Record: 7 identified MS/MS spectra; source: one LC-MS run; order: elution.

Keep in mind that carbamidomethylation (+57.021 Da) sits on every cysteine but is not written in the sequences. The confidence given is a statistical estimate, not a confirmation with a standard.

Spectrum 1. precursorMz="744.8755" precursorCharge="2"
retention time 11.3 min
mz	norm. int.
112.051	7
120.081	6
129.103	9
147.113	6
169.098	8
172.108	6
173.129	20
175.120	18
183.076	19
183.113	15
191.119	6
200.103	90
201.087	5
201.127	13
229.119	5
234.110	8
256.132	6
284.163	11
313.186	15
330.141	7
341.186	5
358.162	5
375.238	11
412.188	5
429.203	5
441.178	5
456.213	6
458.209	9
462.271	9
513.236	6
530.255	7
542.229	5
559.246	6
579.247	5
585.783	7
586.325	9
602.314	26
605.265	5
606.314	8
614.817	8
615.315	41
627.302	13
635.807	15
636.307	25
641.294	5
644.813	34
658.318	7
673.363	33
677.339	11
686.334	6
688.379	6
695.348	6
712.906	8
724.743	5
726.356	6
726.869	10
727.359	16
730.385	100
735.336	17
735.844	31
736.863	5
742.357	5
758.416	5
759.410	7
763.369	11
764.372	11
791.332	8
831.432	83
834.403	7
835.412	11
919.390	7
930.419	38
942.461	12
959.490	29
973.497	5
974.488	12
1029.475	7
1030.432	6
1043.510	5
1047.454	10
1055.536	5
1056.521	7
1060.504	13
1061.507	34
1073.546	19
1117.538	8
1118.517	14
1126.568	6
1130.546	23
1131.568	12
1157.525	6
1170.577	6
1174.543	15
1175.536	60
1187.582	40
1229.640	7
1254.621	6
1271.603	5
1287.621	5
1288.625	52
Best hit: VTTGGNQTGPNSSIR, probability 0.99
Modified residues: none | Theoretical neutral mass: 1487.7328 Da | Protein: Mitochondrial antiviral-signaling protein (Mavs, Q8VCF0)
Fragment ions: a2 at 173.129; y1 at 175.120; b2-H2O at 183.113; int(TGP) at 256.132; b3-H2O at 284.163; int(TGGN) at 330.141; b4-H2O at 341.186; y3 at 375.238; y4 at 462.271; b6-NH3 at 513.236; b6 at 530.255; y12-NH3++ at 585.783; y13-H2O++ at 635.807; y13-NH3++ at 636.307; b7-NH3 at 641.294; y13++ at 644.813; b7 at 658.318; y6 at 673.363; y14-H2O++ at 686.334; y14++ at 695.348; y7 at 730.385; y8 at 831.432; y9-NH3 at 942.461; y9 at 959.490; y10-H2O at 1055.536; y10-NH3 at 1056.521; y10 at 1073.546; y11 at 1130.546; y12 at 1187.582; y13-NH3 at 1271.603; y13 at 1288.625

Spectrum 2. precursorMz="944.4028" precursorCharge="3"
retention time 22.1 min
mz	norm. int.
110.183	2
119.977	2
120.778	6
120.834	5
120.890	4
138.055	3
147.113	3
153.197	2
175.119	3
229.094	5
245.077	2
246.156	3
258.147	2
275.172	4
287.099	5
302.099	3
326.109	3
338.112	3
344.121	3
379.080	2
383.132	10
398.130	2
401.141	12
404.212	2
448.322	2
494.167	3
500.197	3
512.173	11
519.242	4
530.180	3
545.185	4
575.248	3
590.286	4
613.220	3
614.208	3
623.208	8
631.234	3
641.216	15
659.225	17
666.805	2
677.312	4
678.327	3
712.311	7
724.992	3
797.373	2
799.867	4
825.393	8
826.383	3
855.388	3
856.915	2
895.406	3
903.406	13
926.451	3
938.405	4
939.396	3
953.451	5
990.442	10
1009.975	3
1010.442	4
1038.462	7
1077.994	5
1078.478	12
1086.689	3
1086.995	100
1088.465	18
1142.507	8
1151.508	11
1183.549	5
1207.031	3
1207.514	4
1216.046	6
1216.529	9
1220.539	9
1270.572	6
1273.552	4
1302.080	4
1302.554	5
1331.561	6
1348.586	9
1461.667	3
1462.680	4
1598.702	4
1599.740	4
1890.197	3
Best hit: GGGGGDEEPGEYQHIQTESPESADEQK, probability 0.99
Modified residues: none | Theoretical neutral mass: 2830.1802 Da | Protein: A-kinase anchor protein 12 (Akap12, Q9WTQ5)
Fragment ions: y1 at 147.113; b4 at 229.094; int(DE) at 245.077; y2-NH3 at 258.147; y2 at 275.172; int(GGGD) at 287.099; int(GDE) at 302.099; b6-H2O at 383.132; b6 at 401.141; y3 at 404.212; int(PESAD) at 500.197; b7-H2O at 512.173; y4 at 519.242; b7 at 530.180; int(PGEYQ) at 575.248; y5 at 590.286; a8 at 631.234; b8-H2O at 641.216; b8 at 659.225; y6 at 677.312; int(PGEYQH) at 712.311; y14++ at 799.867; y15-NH3++ at 855.388; y8 at 903.406; p-H2O+++ at 938.405; y9 at 990.442; y18++ at 1038.462; y19-H2O++ at 1077.994; y19-NH3++ at 1078.478; y19++ at 1086.995; y20-H2O++ at 1142.507; y20++ at 1151.508; y21-H2O++ at 1207.031; y21-NH3++ at 1207.514; y21++ at 1216.046; y11 at 1220.539; y22++ at 1273.552; y23++ at 1302.080; y12-NH3 at 1331.561; y12 at 1348.586; y13 at 1461.667; y13 iso1 at 1462.680; y14 at 1598.702

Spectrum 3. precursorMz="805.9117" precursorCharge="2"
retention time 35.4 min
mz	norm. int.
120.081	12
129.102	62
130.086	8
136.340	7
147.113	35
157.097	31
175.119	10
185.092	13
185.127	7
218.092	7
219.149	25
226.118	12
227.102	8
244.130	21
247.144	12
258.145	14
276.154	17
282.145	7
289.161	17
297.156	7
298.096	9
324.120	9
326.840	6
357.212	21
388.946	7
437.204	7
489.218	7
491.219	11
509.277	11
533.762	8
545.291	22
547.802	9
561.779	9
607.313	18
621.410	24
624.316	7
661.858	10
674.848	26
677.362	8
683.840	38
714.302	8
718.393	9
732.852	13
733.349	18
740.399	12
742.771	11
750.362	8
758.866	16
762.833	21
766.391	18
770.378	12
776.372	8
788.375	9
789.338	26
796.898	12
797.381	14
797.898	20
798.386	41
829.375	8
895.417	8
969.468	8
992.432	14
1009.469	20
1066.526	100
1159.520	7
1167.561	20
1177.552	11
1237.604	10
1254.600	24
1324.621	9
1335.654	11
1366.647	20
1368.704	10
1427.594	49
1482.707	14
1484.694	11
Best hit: KDLSTPAQYSLMEK, probability 0.99
Modified residues: none | Theoretical neutral mass: 1609.8022 Da
Fragment ions: y1-H2O at 129.102; y1-NH3 at 130.086; y1 at 147.113; b2-H2O at 226.118; b2-NH3 at 227.102; b2 at 244.130; y2-H2O at 258.145; y2 at 276.154; int(PAQ) at 297.156; b3 at 357.212; y9++ at 533.762; b5 at 545.291; y5 at 607.313; b13++ at 732.852; y13-NH3++ at 733.349; y6 at 770.378; p-H2O++ at 796.898; p-NH3++ at 797.381; y8 at 969.468; y9 at 1066.526; y10 at 1167.561; y11 at 1254.600; b12 at 1335.654; y13 at 1482.707

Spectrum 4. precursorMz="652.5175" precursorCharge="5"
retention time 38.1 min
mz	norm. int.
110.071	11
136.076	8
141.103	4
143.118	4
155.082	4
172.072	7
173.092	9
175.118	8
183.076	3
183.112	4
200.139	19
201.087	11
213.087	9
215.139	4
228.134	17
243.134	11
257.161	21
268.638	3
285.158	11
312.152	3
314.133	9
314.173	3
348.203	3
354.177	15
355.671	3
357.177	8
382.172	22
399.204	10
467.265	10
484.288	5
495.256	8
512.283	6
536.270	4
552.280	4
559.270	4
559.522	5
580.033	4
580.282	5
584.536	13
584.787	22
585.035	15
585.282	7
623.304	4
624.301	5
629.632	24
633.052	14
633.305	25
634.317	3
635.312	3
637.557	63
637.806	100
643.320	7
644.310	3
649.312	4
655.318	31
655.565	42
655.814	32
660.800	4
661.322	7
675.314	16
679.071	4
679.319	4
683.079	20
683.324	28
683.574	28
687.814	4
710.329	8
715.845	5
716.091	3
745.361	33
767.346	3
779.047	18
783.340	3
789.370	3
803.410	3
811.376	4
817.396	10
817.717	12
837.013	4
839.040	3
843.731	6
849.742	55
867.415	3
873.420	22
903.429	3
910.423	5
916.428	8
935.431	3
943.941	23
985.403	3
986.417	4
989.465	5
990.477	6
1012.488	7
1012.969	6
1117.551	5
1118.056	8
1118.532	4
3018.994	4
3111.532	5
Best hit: GGGLNLEAPDTPLHPTRPDSVSSSYSSHSHR, probability 0.99
Modified residues: none | Theoretical neutral mass: 3257.5450 Da | Protein: Protein transport protein Sec16A (Sec16a, E9QAT4)
Fragment ions: imm. H at 110.071; imm. Y at 136.076; b3 at 172.072; y1 at 175.118; int(GGL) at 228.134; a4 at 257.161; y4++ at 268.638; b4 at 285.158; y5++ at 312.152; int(PDT) at 314.133; int(LEA) at 314.173; int(PLH) at 348.203; y6++ at 355.671; int(NLE) at 357.177; b5-NH3 at 382.172; b5 at 399.204; a6 at 484.288; b6-NH3 at 495.256; b6 at 512.283; y4 at 536.270; y5 at 623.304; b7-NH3 at 624.301; y17+++ at 629.632; y12++ at 660.800; y18+++ at 675.314; y6 at 710.329; y20+++ at 745.361; y21+++ at 779.047; y22+++ at 817.396; y23+++ at 849.742; y24+++ at 873.420; y25+++ at 916.428; y17-NH3++ at 935.431; y17++ at 943.941; y18++ at 1012.488; y20++ at 1117.551; y20++ iso1 at 1118.056

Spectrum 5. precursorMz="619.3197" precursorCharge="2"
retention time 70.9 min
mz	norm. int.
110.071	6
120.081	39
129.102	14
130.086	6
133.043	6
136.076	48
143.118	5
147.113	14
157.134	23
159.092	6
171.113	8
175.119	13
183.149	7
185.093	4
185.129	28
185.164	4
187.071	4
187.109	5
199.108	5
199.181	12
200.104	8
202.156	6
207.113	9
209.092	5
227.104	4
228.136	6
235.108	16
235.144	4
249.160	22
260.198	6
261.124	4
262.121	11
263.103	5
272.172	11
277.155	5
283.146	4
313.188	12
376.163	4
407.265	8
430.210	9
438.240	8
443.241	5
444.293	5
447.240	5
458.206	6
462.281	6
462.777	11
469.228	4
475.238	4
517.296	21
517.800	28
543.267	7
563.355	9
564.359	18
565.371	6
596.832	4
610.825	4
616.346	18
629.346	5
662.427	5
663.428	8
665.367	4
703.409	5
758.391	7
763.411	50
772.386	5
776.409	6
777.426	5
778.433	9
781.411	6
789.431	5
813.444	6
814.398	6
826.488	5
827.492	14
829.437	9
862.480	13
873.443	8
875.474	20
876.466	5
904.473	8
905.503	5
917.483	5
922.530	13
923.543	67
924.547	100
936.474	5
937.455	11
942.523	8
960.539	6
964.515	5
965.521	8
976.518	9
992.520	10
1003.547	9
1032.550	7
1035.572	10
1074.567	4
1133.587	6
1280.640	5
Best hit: GGFNVFGDGLVR, probability 0.99
Modified residues: none | Theoretical neutral mass: 1236.6251 Da | Protein: Mesenteric estrogen-dependent adipogenesis protein (Medag, Q14BA6)
Fragment ions: imm. F at 120.081; y1 at 175.119; b3 at 262.121; b4 at 376.163; y4 at 444.293; b5-NH3 at 458.206; b5 at 475.238; y6 at 616.346; y7 at 763.411; y8 at 862.480; y9 at 976.518
Likely co-fragmented peptide: LAQPYVGVFLK [z=2] - y1 at 147.113; b2 at 185.129; y2 at 260.198; b3 at 313.188; y3 at 407.265; y5 at 563.355; y6 at 662.427

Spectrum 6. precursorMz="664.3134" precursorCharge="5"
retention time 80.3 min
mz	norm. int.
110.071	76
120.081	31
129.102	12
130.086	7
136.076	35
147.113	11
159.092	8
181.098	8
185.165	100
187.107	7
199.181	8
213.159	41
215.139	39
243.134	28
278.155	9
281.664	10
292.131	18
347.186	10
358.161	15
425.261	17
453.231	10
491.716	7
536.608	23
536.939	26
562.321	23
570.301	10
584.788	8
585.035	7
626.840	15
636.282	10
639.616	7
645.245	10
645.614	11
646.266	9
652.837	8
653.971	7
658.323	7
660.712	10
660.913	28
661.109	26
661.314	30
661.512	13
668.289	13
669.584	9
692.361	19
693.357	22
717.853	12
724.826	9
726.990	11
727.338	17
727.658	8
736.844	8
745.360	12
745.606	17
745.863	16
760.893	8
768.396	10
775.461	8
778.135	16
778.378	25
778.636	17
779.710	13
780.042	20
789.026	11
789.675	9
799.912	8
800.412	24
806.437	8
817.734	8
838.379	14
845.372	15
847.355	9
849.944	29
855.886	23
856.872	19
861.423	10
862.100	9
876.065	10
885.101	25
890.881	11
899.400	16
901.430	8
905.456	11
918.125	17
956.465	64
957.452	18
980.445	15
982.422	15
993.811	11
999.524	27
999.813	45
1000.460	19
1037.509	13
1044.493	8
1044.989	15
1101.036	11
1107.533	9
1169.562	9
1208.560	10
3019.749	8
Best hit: ERDEDSLHHTDLFDSHMLWFLMHHLR, probability 0.99
Modified residues: none | Theoretical neutral mass: 3316.5295 Da | Protein: DDB1- and CUL4-associated factor 8 (Dcaf8, Q8N7N5)
Fragment ions: imm. H at 110.071; imm. F at 120.081; imm. W at 159.092; y4++ at 281.664; y5++ at 347.186; y3 at 425.261; b8++ at 491.716; y12+++ at 536.608; y12+++ iso1 at 536.939; y4 at 562.321; y8++ at 570.301; y9++ at 626.840; b5 at 645.245; b16+++ at 645.614; p-H2O^5 at 660.712; p-NH3^5 at 660.913; p-NH3^5 iso1 at 661.109; p-NH3^5 iso2 at 661.314; p-NH3^5 iso3 at 661.512; b11++ at 668.289; y10++ at 692.361; y5 at 693.357; b12++ at 724.826; b18+++ at 726.990; y11++ at 760.893; b19+++ at 789.026; y6 at 806.437; b7 at 845.372; b14-NH3++ at 847.355; b14++ at 855.886; b15-NH3++ at 890.881; b15++ at 899.400; b8 at 982.422

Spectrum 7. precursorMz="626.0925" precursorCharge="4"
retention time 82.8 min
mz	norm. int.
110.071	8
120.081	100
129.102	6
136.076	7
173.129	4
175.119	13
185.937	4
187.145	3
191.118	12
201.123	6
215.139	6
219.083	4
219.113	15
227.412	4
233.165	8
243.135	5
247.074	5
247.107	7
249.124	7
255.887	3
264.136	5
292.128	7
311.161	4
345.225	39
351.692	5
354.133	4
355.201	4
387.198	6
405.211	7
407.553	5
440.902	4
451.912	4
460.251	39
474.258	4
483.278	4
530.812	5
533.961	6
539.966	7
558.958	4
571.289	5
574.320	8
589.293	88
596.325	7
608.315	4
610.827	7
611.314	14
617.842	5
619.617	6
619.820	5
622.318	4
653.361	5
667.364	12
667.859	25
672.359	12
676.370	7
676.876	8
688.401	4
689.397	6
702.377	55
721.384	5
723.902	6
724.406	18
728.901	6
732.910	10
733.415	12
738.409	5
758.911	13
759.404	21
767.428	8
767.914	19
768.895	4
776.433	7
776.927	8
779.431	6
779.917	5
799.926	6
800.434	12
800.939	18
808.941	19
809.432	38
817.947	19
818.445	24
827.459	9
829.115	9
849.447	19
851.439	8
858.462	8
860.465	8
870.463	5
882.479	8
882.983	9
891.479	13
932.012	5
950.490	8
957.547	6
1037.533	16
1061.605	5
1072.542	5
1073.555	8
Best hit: QYLPHVARLCLISTFLEDGIR, probability 0.99
Modified residues: only the fixed ones | Theoretical neutral mass: 2500.3260 Da | Protein: Surfeit locus protein 4 (Surf4, Q64310)
Fragment ions: imm. H at 110.071; imm. F at 120.081; imm. Y at 136.076; int(IS-CO) at 173.129; y1 at 175.119; int(IS) at 201.123; int(LE-CO) at 215.139; int(LE) at 243.135; int(TF) at 249.124; a2 at 264.136; b2 at 292.128; b5-H2O++ at 311.161; y3 at 345.225; y6++ at 351.692; b3-H2O at 387.198; b3 at 405.211; y4 at 460.251; b8-H2O++ at 474.258; b9-H2O++ at 530.812; y5-H2O at 571.289; y5 at 589.293; b10-H2O++ at 610.827; b10-NH3++ at 611.314; b10++ at 619.820; y17+++ at 667.364; b11-NH3++ at 667.859; b11++ at 676.370; b11++ iso1 at 676.876; y6 at 702.377; b12-H2O++ at 723.902; b12-NH3++ at 724.406; b12++ at 732.910; b12++ iso1 at 733.415; b13-H2O++ at 767.428; b13-NH3++ at 767.914; b13++ at 776.433; b13++ iso1 at 776.927; b7 at 809.432; b14-H2O++ at 817.947; b14-NH3++ at 818.445; y7 at 849.447; y15++ at 882.479; y15++ iso1 at 882.983; b15-H2O++ at 891.479; y16++ at 932.012; y8 at 950.490; y9 at 1037.533

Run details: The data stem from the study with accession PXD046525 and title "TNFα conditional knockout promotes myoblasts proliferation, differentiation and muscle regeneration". The analysed material came from Mus musculus. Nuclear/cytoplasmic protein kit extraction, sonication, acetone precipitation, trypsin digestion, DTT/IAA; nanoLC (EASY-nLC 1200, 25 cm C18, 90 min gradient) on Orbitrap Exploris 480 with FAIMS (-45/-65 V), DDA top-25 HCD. Conditions of this sample: material: primary myoblasts; genotype: floxed control (Tnf flox); time: 2 days differentiation; extract: cytoplasmic protein fraction. The peptides result from digestion with trypsin. The instrument was Orbitrap Exploris 480, and the fragmentation method was HCD.